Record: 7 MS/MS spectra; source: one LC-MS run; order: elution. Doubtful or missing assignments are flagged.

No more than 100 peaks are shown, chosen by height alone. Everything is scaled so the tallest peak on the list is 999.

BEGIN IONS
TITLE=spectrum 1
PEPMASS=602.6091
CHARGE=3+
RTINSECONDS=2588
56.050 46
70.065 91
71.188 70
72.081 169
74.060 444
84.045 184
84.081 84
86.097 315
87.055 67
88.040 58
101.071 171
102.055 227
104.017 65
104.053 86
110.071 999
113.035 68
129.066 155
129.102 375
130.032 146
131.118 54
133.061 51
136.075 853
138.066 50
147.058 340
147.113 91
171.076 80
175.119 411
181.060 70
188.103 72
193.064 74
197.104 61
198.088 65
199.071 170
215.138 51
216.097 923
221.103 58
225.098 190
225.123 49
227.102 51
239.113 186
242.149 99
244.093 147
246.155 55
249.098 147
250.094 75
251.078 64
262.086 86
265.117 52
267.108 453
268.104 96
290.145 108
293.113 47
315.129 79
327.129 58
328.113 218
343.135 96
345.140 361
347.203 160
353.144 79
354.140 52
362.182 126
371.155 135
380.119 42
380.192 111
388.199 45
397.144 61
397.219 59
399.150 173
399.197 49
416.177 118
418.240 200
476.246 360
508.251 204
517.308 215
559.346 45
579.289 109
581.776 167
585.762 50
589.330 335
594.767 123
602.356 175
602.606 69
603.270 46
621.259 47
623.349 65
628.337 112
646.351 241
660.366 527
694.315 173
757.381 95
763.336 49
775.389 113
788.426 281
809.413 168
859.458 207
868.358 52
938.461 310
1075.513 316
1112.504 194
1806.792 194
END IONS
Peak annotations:
y1 +R: 175.119
y2 +D: 290.145
y3 +K: 418.240
y4 +V: 517.308
y5 +E: 646.351
y6 +E: 775.389
y6²⁺: 388.199
y7 +Y: 938.461
y8 +C(pam): 1112.504
b2 +HE: 267.108
b3 +L: 380.192
b4 +Q: 508.251
b5 +A: 579.289
b6 +N(deam): 694.315
b7 +C(pam): 868.358
y5-H2O: 628.337
y6-H2O: 757.381
b2-H2O: 249.098
b3-H2O: 362.182
a2: 239.113
parent³⁺: 602.606
internal-QAN(deam): 315.129
imm(V): 72.081
imm(E-H2O): 84.045
imm(K-NH3): 84.081
imm(L/I): 86.097
imm(D): 88.040
imm(Q): 101.071
imm(E): 102.055
imm(H): 110.071
imm(Y): 136.075
Likeliest peptide: HELQAN(deam)C(pam)YEEVKDR (0.99)
Theoretical neutral mass: 1804.8050 Da
Share of listed intensity explained: 41%

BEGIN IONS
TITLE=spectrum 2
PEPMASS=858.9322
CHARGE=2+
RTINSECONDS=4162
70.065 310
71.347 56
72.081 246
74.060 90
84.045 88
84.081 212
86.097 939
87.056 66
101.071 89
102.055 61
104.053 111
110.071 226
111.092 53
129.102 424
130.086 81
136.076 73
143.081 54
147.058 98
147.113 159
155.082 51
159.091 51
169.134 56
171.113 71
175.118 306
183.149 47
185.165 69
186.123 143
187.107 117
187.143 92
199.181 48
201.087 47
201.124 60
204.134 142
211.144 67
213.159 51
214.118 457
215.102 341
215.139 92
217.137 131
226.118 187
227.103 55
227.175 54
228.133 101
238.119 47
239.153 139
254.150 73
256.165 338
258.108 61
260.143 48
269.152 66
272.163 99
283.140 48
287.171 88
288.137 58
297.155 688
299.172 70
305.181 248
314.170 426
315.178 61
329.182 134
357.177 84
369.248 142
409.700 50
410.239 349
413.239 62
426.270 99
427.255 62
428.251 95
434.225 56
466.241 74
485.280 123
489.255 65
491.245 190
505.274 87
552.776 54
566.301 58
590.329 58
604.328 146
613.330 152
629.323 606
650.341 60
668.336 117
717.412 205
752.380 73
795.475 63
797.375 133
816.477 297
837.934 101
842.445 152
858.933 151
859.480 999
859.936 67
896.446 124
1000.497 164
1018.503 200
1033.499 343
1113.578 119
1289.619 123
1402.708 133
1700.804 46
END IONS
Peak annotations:
y1 +R: 175.118
y5: 505.274
y6 +Y: 668.336
y7 +E: 797.375
y8 +V: 896.446
y9 +H: 1033.499
y10²⁺ +A: 552.776
y12 +NA: 1289.619
y13 +I: 1402.708
y14²⁺ +T: 752.380
b2 +(carb)-GI: 214.118
b4 +TI: 428.251
b6 +NA: 613.330
b3-H2O: 297.155
b4-H2O: 410.239
a2: 186.123
a3: 287.171
parent²⁺: 858.933
internal-INA: 299.172
internal-TIN: 329.182
imm(V): 72.081
imm(T): 74.060
imm(E-H2O): 84.045
imm(L/I): 86.097
imm(N): 87.056
imm(E): 102.055
imm(H): 110.071
imm(Y): 136.076
Likeliest peptide: (carb)-GITINAAHVEYSTAAR (0.90)
Theoretical neutral mass: 1715.8591 Da
Share of listed intensity explained: 37%

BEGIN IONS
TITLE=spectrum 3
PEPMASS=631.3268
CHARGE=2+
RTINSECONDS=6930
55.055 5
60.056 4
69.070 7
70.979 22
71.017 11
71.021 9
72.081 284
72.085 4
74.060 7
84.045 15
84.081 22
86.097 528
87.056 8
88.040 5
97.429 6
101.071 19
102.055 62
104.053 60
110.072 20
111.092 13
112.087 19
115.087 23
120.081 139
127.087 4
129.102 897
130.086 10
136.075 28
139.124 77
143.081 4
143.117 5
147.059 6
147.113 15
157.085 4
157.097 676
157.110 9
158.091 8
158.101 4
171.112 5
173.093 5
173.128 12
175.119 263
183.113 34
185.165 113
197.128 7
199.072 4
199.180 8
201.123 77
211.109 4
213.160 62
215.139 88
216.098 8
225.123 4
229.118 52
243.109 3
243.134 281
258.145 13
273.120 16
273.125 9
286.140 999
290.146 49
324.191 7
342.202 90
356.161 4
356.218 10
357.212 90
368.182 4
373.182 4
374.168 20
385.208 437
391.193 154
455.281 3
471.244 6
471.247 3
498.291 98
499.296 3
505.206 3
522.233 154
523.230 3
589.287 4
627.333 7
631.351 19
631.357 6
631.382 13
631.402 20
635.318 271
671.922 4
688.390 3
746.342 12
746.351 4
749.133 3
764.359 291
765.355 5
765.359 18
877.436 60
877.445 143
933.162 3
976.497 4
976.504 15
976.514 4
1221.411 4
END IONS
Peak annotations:
y1 +R: 175.119
y2 +D: 290.146
y3 +T: 391.193
y4 +M: 522.233
y5 +I: 635.318
y6 +E: 764.359
y7 +I: 877.445
y8 +V: 976.504
b1 +(carb)-I: 157.097
b2 +E: 286.140
b3 +V: 385.208
b4 +I: 498.291
b5 +E: 627.333
y1-H2O: 157.110
y1-NH3: 158.091
y2-NH3: 273.120
y3-H2O: 373.182
y3-NH3: 374.168
y4-NH3: 505.206
y6-H2O: 746.351
a1: 129.102
a2: 258.145
a3: 357.212
internal-VI-CO: 185.165
internal-EV-CO: 201.123
internal-EV-H2O: 211.109
internal-VI: 213.160
internal-IE-CO: 215.139
internal-IE-H2O: 225.123
internal-EV: 229.118
internal-IE: 243.134
internal-EVI-H2O: 324.191
internal-EVI: 342.202
internal-IEI: 356.218
internal-EVIE: 471.244
imm(V): 72.081
imm(T): 74.060
imm(E-H2O): 84.045
imm(L/I): 86.097
imm(D): 88.040
imm(E): 102.055
imm(M): 104.053
imm(R-NH3): 112.087
b1 M+1: 158.101
b4 M+1: 499.296
y6 M+1: 765.359
Likeliest peptide: (carb)-IEVIEIMTDR (0.90)
Theoretical neutral mass: 1260.6384 Da
Share of listed intensity explained: 90%

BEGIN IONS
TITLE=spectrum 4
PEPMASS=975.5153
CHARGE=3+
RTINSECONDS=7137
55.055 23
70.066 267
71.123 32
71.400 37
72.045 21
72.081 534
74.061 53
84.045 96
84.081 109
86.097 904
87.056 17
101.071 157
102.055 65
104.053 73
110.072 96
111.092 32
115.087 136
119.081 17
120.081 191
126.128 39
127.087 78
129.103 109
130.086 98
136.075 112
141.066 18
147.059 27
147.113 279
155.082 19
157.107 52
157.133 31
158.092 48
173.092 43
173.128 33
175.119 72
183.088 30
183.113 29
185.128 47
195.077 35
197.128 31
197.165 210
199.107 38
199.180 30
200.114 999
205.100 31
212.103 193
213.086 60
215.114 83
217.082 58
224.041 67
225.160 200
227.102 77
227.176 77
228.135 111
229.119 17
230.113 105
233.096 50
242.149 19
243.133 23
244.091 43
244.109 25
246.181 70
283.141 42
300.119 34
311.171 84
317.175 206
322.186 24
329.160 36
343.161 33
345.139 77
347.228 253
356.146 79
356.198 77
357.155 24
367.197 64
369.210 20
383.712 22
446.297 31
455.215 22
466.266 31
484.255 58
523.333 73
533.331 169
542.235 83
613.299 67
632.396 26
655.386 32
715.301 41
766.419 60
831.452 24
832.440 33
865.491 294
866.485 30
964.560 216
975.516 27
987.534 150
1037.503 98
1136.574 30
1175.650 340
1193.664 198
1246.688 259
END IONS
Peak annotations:
y1 +K: 147.113
y1²⁺: 74.061
y2 +V: 246.181
y3 +T: 347.228
y4 +V: 446.297
y5 +S: 533.331
y6 +V: 632.396
y9 +PEE: 987.534
b1 +(carb)-R: 200.114
b4 +PLI: 523.333
b6 +DQ: 766.419
b6²⁺: 383.712
b7 +V: 865.491
b8 +V: 964.560
b10 +QT: 1193.664
y1-H2O: 129.103
y1-NH3: 130.086
b5-NH3²⁺: 311.171
b10-H2O: 1175.650
b11-H2O: 1246.688
parent³⁺: 975.516
internal-TA-H2O: 155.082
internal-AL-CO: 157.133
internal-TA: 173.092
internal-AL: 185.128
internal-PE-CO: 199.107
internal-LI-CO: 199.180
internal-QT-H2O: 212.103
internal-DP: 213.086
internal-SE: 217.082
internal-PE: 227.102
internal-LI: 227.176
internal-QV: 228.135
internal-ID: 229.119
internal-QT: 230.113
internal-DQ: 244.091
internal-DQV: 343.161
internal-TQD: 345.139
internal-PEE: 356.146
internal-PEEV: 455.215
imm(P): 70.066
imm(V): 72.081
imm(E-H2O): 84.045
imm(K-NH3): 84.081
imm(L/I): 86.097
imm(Q): 101.071
imm(E): 102.055
Likeliest peptide: (carb)-RPLIDQVVQTALSETQDPEEVSVTVK (0.80)

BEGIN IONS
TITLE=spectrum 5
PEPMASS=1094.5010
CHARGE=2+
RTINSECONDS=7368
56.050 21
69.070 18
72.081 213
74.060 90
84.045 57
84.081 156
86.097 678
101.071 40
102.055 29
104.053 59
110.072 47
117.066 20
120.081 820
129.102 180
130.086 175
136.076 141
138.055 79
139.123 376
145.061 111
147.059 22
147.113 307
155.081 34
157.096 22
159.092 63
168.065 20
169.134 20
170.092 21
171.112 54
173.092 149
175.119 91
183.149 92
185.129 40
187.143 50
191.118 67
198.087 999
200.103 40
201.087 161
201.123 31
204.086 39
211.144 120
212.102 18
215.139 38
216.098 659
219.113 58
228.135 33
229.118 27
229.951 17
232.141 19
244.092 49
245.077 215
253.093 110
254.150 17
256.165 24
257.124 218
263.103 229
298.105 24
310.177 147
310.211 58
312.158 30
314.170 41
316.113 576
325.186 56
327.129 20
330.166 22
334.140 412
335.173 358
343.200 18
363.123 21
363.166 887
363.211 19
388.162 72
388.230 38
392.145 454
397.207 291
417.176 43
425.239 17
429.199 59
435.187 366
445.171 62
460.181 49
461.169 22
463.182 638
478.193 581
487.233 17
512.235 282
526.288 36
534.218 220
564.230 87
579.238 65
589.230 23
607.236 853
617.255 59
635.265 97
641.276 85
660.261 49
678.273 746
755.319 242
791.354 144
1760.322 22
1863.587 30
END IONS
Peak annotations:
y1 +K: 147.113
y2 +Y: 310.177
y3 +S: 397.207
y4 +D: 512.235
y5 +E: 641.276
y6 +N: 755.319
b1 +(carb)-T: 145.061
b2 +A: 216.098
b3 +F: 363.166
b4 +D: 478.193
b5 +E: 607.236
b6 +A: 678.273
b7 +I: 791.354
y1-H2O: 129.102
y1-NH3: 130.086
b2-H2O: 198.087
b4-H2O: 460.181
b5-H2O: 589.230
b6-H2O: 660.261
a1: 117.066
a3: 335.173
a5: 579.238
internal-EA-CO: 173.092
internal-AI: 185.129
internal-TL-CO: 187.143
internal-AF-CO: 191.118
internal-EA: 201.087
internal-LD-CO: 201.123
internal-TL: 215.139
internal-AF: 219.113
internal-LN: 228.135
internal-LD: 229.118
internal-NE: 244.092
internal-DE: 245.077
internal-AIA: 256.165
internal-FD: 263.103
internal-DEA-H2O: 298.105
internal-LDT-H2O: 312.158
internal-EAI: 314.170
internal-DEA: 316.113
internal-LDT: 330.166
internal-AFD: 334.140
internal-FDE: 392.145
internal-DEAI: 429.199
internal-AFDE: 463.182
imm(T): 74.060
imm(E-H2O): 84.045
imm(K-NH3): 84.081
imm(L/I): 86.097
imm(E): 102.055
imm(F): 120.081
imm(Y): 136.076
Likeliest peptide: (carb)-TAFDEAIAELDTLNEDSYK (0.90)
Theoretical neutral mass: 2186.9855 Da
Share of listed intensity explained: 79%

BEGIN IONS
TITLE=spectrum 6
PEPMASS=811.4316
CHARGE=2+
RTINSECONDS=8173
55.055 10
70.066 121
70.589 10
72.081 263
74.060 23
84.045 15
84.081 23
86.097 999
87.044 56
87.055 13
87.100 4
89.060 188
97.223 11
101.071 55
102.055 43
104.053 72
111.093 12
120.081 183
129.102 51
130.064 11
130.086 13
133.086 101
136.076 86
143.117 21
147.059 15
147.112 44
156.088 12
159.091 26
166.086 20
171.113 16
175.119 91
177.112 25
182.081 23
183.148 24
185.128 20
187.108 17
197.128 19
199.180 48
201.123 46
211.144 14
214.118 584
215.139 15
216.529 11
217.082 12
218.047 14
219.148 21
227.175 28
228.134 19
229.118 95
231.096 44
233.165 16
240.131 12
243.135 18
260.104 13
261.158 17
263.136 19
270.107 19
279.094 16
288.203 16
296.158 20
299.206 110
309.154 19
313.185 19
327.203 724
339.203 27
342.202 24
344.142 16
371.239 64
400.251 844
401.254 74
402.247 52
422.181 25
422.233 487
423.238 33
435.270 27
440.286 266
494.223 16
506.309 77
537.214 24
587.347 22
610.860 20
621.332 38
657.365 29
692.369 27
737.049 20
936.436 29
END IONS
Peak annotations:
y1 +R: 175.119
y2 +L: 288.203
y3 +F: 435.270
y4 +A: 506.309
y5 +D: 621.332
y6 +A: 692.369
y8 +DE: 936.436
b2 +(carb)-GL: 214.118
b3 +L: 327.203
b4 +L: 440.286
b5 +F: 587.347
a3: 299.206
internal-LL-CO: 199.180
internal-LL: 227.175
internal-LF-CO: 233.165
internal-LF: 261.158
internal-VDE: 344.142
imm(V): 72.081
imm(E-H2O): 84.045
imm(L/I): 86.097
imm(E): 102.055
imm(F): 120.081
imm(L/I) M+1: 87.100
Likeliest peptide: (carb)-GLLLFVDEADAFLR (0.90)
Theoretical neutral mass: 1620.8512 Da
Share of listed intensity explained: 52%

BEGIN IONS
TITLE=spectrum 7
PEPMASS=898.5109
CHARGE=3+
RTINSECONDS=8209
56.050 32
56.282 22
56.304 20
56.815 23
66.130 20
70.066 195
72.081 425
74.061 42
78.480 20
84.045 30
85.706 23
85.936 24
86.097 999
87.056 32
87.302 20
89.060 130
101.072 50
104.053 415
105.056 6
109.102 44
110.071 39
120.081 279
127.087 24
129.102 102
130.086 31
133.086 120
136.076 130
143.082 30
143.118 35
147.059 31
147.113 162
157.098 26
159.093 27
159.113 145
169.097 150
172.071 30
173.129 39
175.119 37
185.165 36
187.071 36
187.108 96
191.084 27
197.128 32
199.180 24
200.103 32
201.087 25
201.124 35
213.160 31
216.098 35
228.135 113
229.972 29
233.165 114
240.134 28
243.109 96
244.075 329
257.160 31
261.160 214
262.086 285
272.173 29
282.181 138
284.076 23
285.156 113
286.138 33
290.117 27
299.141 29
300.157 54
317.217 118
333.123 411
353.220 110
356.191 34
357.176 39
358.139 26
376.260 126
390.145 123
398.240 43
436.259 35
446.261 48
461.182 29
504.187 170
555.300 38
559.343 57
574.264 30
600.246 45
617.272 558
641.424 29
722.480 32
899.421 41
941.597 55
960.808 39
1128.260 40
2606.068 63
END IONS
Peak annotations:
y1 +K: 147.113
y1²⁺: 74.061
y3 +GL: 317.217
y3²⁺: 159.113
y4 +E: 446.261
y5 +L: 559.343
y9: 941.597
b2 +(carb)-SM: 262.086
b3 +A: 333.123
b4 +G: 390.145
b5 +N: 504.187
b6 +I: 617.272
y1-H2O: 129.102
y1-NH3: 130.086
b2-H2O: 244.075
b6-NH3: 600.246
internal-PA: 169.097
internal-GN: 172.071
internal-VI-CO: 185.165
internal-EG: 187.071
internal-VI: 213.160
internal-TN: 216.098
internal-NI: 228.135
internal-AGN: 243.109
internal-IPA: 282.181
internal-GNI: 285.156
internal-LEG: 300.157
internal-PAIA: 353.220
internal-AGNI: 356.191
internal-GNII: 398.240
imm(P): 70.066
imm(V): 72.081
imm(E-H2O): 84.045
imm(L/I): 86.097
imm(N): 87.056
imm(M): 104.053
imm(M) M+1: 105.056
Likeliest peptide: (carb)-SMAGNIIPAIATTNAVIAGLIVLEGLK (0.40)

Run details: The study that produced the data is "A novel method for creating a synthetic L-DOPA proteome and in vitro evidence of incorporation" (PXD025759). The sample was prepared from Homo sapiens. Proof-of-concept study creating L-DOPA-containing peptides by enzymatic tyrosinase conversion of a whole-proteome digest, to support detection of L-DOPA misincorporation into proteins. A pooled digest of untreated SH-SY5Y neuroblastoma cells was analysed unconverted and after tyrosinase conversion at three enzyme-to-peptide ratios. Conditions of this sample: strain: SH-SY5Y; material: cell lysate tryptic digest (pooled, untreated cells); treatment: none (unconverted control digest); dose: none. The protease used was trypsin. The experiment used Q Exactive as its mass spectrometer.